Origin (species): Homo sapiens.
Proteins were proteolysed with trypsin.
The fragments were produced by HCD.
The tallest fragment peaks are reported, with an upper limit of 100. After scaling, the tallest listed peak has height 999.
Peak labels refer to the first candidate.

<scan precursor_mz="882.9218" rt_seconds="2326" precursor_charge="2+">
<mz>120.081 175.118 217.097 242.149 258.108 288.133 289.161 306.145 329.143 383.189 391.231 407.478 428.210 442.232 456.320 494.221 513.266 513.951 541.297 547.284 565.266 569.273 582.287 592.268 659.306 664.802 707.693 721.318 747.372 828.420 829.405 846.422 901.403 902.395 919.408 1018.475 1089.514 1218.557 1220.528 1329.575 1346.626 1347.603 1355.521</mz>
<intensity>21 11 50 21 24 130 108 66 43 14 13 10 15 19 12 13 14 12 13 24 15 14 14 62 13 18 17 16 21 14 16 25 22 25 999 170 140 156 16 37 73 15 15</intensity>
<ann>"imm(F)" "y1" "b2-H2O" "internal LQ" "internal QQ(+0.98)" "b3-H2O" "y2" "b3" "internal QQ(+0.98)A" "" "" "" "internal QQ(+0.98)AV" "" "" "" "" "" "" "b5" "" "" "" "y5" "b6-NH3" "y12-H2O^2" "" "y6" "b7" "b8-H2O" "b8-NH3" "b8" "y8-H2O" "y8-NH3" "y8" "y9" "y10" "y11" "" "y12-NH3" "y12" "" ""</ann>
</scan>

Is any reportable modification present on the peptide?
Reportable modification: yes; deamidation on Q6.

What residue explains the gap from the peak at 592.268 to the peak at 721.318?
It works out to 129.050, which fits glutamate (E) (residue mass 129.043).

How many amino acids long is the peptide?
Residues: 16.

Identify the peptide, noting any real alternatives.
FSALQQ(+0.98)AVPTESTDNR (confidence 99%)

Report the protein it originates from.
Eukaryotic translation initiation factor 4 gamma 1 (EIF4G1, Q04637), residues 1123 to 1138.

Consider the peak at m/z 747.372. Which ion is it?
For m/z 747.372, the assignment is b7: the first 7 residues (FSALQQA), charge 1+.

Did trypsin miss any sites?
It has none.